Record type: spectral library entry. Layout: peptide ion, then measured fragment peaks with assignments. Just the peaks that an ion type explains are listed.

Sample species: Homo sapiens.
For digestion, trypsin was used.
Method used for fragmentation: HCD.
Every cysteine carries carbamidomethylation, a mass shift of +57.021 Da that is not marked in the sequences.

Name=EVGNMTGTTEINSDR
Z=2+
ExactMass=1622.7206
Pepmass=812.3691
172.07  152 = internal GN
175.12  172 = y1
201.12  313 = a2
211.11  124 = b2-18
229.12  90 = b2
233.10  30 = internal MT
246.09  40 = internal NM
268.13  42 = b3-18
271.14  38 = internal VGN
290.15  40 = y2
303.11  44 = internal GNM
377.18  100 = y3
382.17  264 = b4-18
383.16  96 = b4-17
400.18  102 = b4
404.16  33 = internal GNMT
474.20  39 = y4-17
491.22  276 = y4
513.21  234 = b5-18
531.23  85 = b5
538.26  34 = y10-18^2+
603.78  30 = y11-18^2+
604.31  236 = y5
614.26  64 = b6-18
689.31  42 = y13-18^2+
733.35  175 = y6
803.86  35 = p-17^2+
834.40  334 = y7
935.45  212 = y8
974.45  90 = y9-18
992.47  999 = y9
1075.51  111 = y10-18
1093.52  902 = y10
1206.55  36 = y11-18
1224.56  242 = y11
1338.61  40 = y12
1378.60  37 = y13-17
1395.62  171 = y13
Confidence: secure, 99%

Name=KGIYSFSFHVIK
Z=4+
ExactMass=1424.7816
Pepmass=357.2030
110.07  236 = Imm-H
120.08  938 = Imm-F
129.10  292 = y1-18
130.09  215 = y1-17
136.08  999 = Imm-Y
143.12  65 = internal GI-28
147.11  239 = y1
168.11  46 = b2-18
169.10  104 = b2-17
171.11  31 = internal GI
186.12  88 = b2
207.11  768 = internal SF-28
209.14  134 = internal HV-28
235.11  87 = internal SF
237.13  253 = internal HV
248.67  47 = y4^2+
260.20  108 = y2
271.21  56 = a3
281.20  210 = b3-18
282.18  111 = b3-17
285.13  131 = internal FH
299.21  293 = b3
322.20  32 = y5^2+
350.22  55 = internal HVI
354.16  166 = internal SFH-18
359.27  121 = y3
365.72  46 = y6^2+
372.17  345 = internal SFH
384.20  153 = internal FHV
434.28  59 = a4
444.26  46 = b4-18
462.27  218 = b4
471.24  251 = internal SFHV
496.33  189 = y4
531.29  49 = b5-18
549.30  64 = b5
643.39  93 = y5
730.43  175 = y6
Confidence: secure, 99%